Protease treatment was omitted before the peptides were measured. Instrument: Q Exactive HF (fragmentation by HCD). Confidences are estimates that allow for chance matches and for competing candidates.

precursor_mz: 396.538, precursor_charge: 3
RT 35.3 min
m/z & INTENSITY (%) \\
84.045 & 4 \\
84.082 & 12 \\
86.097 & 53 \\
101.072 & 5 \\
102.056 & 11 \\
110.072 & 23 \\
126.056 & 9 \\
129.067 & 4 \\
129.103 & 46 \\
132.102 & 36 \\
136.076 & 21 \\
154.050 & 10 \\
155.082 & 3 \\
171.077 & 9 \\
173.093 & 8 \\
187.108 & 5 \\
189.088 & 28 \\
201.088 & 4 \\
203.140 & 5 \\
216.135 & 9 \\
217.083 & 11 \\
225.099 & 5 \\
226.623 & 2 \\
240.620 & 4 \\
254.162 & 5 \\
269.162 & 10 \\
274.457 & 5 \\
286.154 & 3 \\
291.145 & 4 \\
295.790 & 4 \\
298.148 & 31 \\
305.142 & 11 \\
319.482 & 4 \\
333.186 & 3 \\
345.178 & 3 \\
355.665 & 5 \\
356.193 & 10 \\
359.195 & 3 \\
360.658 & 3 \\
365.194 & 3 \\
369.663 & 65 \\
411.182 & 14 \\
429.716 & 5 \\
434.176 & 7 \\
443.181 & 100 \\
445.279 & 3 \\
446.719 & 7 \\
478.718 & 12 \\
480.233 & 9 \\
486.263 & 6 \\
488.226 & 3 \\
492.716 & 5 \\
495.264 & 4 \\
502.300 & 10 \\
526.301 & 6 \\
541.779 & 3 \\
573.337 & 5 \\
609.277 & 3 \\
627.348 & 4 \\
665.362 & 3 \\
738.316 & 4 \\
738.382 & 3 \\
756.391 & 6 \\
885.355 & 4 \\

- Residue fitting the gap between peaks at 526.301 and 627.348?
  A gap of 101.047 fits threonine (T), residue mass 101.048.

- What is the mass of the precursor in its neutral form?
  It is 1186.592 Da, since (m/z − 1.00728) × 3 gives that value.

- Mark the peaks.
  132.10 is y1, 269.16 is y2, 356.19 is y3, 526.30 is y5, 627.35 is y6, 756.39 is y7, 486.26 is y9(2+), 217.08 is b2, 738.38 is y7-H2O, 541.78 is y10-H2O(2+), 189.09 is a2, 345.18 is internal ESK, 359.20 is internal KET, 84.05 is imm(E-H2O), 84.08 is imm(K-NH3), 86.10 is imm(L/I), 102.06 is imm(E), 110.07 is imm(H)

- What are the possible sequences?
  SESKETGLSHL (99%)
Likely also present: REGHEEM[Oxidation]VAL, charge 3, m/z 396.19; its peaks: 203.14 is y2, 286.15 is b2, 480.23 is b4, 609.28 is b5, 738.32 is b6, 885.36 is b7